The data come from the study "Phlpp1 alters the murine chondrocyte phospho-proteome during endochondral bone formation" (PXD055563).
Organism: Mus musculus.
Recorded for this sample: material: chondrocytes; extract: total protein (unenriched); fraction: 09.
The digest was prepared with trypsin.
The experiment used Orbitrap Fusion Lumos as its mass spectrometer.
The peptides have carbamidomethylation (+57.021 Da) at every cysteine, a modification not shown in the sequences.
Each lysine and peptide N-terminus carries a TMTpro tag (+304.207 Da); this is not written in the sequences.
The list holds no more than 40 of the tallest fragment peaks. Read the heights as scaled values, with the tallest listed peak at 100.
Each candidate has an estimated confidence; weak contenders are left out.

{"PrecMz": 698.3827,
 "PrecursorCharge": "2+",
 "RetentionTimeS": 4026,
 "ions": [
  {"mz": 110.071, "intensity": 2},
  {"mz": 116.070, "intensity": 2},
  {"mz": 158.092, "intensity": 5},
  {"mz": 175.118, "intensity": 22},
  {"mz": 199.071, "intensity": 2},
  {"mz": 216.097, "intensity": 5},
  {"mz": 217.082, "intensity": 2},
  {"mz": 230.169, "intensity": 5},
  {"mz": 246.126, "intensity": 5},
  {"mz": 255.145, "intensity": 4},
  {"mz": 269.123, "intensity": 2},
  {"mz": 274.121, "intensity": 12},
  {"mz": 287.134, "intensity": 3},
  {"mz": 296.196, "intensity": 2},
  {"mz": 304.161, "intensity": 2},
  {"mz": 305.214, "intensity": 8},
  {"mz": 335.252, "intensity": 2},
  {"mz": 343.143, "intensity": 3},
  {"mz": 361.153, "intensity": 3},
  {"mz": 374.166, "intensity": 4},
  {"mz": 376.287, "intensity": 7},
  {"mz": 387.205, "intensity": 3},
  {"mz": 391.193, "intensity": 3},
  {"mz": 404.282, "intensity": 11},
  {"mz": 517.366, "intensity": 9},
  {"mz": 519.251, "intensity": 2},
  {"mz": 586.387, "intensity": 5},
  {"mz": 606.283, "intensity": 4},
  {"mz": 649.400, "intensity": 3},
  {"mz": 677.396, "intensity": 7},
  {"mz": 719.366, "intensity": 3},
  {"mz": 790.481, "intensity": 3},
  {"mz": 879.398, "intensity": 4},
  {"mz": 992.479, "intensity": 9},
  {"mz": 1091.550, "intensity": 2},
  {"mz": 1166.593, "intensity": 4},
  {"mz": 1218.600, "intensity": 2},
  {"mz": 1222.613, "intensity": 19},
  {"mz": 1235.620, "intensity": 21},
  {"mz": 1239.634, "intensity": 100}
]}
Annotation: y1 (175.118), y2 (304.161), y3 (391.193), y4 (519.251), y5 (606.283), y6 (719.366), y7 (879.398), y8 (992.479), b1 (404.282), b2 (517.366), b3 (677.396), b4 (790.481), y1-NH3 (158.092), y2-NH3 (287.134), y3-NH3 (374.166), a1 (376.287), a3 (649.400), internal CLS-H2O (343.143), internal CLS (361.153), internal LCL (387.205), intact tag (305.214)
Leading candidate: VLCLSQSER
Assignment confidence: 0.99
Not ruled out: n/a
Mods: only the fixed ones
Calculated mass: 1394.7512 Da
Bonds covered: 8 of 8
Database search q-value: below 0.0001
From protein: Protein RRP5 homolog (Pdcd11, Q6NS46)
Position in protein: 692-700
Order taken from the database: none